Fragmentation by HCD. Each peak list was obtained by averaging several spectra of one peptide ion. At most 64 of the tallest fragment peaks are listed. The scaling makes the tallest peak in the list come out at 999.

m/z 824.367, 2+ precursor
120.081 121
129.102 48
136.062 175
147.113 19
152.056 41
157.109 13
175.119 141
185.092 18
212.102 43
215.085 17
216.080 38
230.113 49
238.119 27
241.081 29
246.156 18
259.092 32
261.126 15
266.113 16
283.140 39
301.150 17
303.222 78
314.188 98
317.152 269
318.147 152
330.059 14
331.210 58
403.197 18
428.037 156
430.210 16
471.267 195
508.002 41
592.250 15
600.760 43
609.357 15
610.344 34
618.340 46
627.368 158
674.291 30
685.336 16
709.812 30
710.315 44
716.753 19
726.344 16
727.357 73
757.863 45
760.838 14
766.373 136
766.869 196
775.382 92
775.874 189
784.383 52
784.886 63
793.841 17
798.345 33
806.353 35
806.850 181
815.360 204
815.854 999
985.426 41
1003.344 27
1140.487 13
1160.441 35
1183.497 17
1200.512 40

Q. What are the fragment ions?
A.
  175.119 y1 +R
  246.156 y2 +A
  471.267 y4 +PQ
  627.368 y5 +R
  985.426 y7 +Y[+79.9663]D
  1200.512 y9 +SQ
  600.760 y9²⁺
  674.291 y10²⁺ +F
  709.812 y11²⁺ +A
  230.113 b2 +QT
  301.150 b3 +A
  157.109 y1-H2O
  610.344 y5-NH3
  1183.497 y9-NH3
  592.250 y9-NH3²⁺
  212.102 b2-H2O
  283.140 b3-H2O
  430.210 b4-H2O
  1003.344 b8-H2O
  1160.441 b9-NH3
  775.382 prec-H3PO4²⁺
  815.360 prec-H2O²⁺
  815.854 prec-NH3²⁺
  120.081 imm(F)
  710.315 y11²⁺ iso1

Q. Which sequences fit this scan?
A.
#1 QTAFSQY[+79.9663]DRPQAR (confidence 99%)

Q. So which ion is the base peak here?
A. Ion prec-NH3²⁺ is the peak at m/z 815.854: the whole peptide after loss of ammonia.

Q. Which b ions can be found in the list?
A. b2 and b3.

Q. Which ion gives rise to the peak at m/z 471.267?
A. The peak at m/z 471.267 is assigned to y4, which represents the last 4 residues (PQAR), charge 1+.

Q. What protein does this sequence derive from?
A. Bifunctional aldehyde-alcohol dehydrogenase AdhE (adhE, P0A9Q7), residues 760 to 772.